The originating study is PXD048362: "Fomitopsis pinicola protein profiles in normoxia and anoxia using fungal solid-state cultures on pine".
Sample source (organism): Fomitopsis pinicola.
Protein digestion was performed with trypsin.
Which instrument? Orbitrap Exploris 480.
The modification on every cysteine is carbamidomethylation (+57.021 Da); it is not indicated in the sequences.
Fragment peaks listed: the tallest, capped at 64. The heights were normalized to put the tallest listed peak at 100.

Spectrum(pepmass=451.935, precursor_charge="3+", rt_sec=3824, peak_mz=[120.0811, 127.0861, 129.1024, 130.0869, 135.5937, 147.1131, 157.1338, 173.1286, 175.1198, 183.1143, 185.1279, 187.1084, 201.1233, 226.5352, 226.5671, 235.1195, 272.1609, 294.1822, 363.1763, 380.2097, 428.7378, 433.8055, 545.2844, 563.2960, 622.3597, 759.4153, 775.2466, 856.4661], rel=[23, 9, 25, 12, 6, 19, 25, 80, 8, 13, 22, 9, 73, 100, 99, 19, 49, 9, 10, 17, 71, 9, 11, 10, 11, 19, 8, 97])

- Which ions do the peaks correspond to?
  imm F 120.0811; y_1-H2O 129.1024; y_1-NH3 130.0869; y_1 147.1131; int. LA-CO 157.1338; a_2 173.1286; b_2-H2O 183.1143; int. LA 185.1279; b_2 201.1233; int. PH 235.1195; int. SLA 272.1609; y_2 294.1822; int. PHQ 363.1763; y_6 2+ 380.2097; y_7 2+ 428.7378; int. PHQSI 563.2960; y_5 622.3597; y_6 759.4153; y_7 856.4661

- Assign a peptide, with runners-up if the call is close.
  {"LSLALPHQSIFK": 0.99}

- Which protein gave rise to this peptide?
  ATP synthase subunit delta, mitochondrial (FOMPIDRAFT_1021792, S8EMG6, Fomitopsis schrenkii), residues 34 to 45.